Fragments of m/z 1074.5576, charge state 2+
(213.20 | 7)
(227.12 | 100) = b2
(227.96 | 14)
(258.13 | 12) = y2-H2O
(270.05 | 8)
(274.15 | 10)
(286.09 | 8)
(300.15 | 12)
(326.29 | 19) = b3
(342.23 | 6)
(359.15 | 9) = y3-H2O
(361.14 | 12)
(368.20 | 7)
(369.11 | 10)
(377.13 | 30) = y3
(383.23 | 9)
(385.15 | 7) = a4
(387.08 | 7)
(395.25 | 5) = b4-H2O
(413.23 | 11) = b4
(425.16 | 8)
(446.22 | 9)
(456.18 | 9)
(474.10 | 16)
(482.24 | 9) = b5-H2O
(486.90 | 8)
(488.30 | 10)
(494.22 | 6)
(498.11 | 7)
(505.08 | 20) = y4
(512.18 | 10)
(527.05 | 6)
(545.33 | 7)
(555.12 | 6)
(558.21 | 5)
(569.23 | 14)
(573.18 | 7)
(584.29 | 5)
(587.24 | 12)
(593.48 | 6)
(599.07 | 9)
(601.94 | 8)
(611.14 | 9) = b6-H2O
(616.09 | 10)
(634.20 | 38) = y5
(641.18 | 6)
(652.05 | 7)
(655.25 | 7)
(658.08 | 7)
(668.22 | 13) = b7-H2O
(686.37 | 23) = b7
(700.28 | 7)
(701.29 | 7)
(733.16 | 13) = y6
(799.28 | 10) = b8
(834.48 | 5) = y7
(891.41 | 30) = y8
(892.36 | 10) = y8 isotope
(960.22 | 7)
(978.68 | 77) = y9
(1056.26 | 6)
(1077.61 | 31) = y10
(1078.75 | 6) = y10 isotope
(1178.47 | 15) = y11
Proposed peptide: ILVSSEGINGTVSGTVEQTEK
Posterior probability: 99%
Close rivals: none found
Modifications: none
Molecular formula: C90H154N24O36
Precursor error: +2.3 ppm
Intensity explained: 60%
Cleavages seen: 14 of 20
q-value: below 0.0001
Taxon: Bacillus subtilis
Measured neutral mass: 2147.101 Da
Order not shown by the fragments: S5-G7, N9-G10, T19-K21

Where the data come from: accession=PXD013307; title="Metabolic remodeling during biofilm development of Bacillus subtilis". The sample derives from Bacillus subtilis subsp. subtilis NCIB 3610 = ATCC 6051 = DSM 10. The sample: strain: NCIB 3610; material: pellicle biofilm cells; time: 32 h. Enzyme used for proteolysis: trypsin. Ions fragmented via HCD. Fragments were measured at unit resolution, so match them within 0.5 m/z.